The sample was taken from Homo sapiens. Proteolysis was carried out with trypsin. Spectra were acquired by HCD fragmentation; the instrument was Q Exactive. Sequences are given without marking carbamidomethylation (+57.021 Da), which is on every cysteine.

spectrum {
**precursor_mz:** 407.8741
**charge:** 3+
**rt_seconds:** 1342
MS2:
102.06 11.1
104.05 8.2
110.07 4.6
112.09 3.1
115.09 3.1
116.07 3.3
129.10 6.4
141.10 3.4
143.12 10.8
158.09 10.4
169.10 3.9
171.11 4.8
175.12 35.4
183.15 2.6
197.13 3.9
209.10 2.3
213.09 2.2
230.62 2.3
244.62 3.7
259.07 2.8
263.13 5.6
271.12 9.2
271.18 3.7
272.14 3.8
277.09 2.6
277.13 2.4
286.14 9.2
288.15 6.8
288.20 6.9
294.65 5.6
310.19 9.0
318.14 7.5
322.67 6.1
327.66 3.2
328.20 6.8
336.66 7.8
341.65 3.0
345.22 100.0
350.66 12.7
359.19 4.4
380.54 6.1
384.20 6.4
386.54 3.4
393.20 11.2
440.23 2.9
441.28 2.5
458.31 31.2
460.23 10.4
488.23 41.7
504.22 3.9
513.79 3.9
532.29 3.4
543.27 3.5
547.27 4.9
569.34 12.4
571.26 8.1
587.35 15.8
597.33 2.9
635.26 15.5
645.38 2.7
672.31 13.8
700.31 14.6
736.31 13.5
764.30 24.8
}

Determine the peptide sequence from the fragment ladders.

Precursor m/z = 407.8741, charge = 3+, neutral mass = 1220.600 Da.

y series (read from the C-terminus; start 19.018, water plus a proton):
y1 175.12: +156.10 = R
y2 288.20: +113.08 = L/I
y3 345.22: +57.02 = G
y4 458.31: +113.09 = L/I
y5 587.35: +129.04 = E
Remaining mass between the last y ion and MH+: 634.26 = a gap of unknown composition

Starting from a proton (1.007), the b series reads from the N-terminus:
b2 288.15: +287.14 = possibly M + R, or T + W (order not shown)
b3 359.19: +71.04 = A
b4 488.23: +129.04 = E
b5 635.26: +147.03 = M(+15.99)
b6 764.30: +129.04 = E

These singly charged ions give only part of the sequence: {287.14}AEM[+15.9949]ELGLR. L = Leu or Ile.

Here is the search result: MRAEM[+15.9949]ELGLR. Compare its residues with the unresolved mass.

The gap of 287.14 is MR, calculated 287.142.
Calculated mass 1220.601 Da; observed 1220.600 Da.

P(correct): 0.99
Peak identities: 102.06 = Imm-E; 104.05 = Imm-M; 112.09 = Imm-R-NH3; 143.12 = internal LG-CO; 158.09 = y1-NH3; 171.11 = internal LG; 175.12 = y1; 244.62 = b4 2+; 259.07 = internal EM[+15.9949]-H2O; 271.12 = b2-NH3; 271.18 = y2-NH3; 277.09 = internal EM[+15.9949]; 288.15 = b2; 288.20 = y2; 318.14 = b5 2+; 328.20 = y3-NH3; 345.22 = y3; 359.19 = b3; 386.54 = precursor-CH4SO 3+; 441.28 = y4-NH3; 458.31 = y4; 460.23 = a4; 488.23 = b4; 504.22 = internal RAEM[+15.9949]; 569.34 = y5-H2O; 571.26 = b5-CH4SO; 587.35 = y5; 635.26 = b5; 700.31 = b6-CH4SO; 736.31 = a6; 764.30 = b6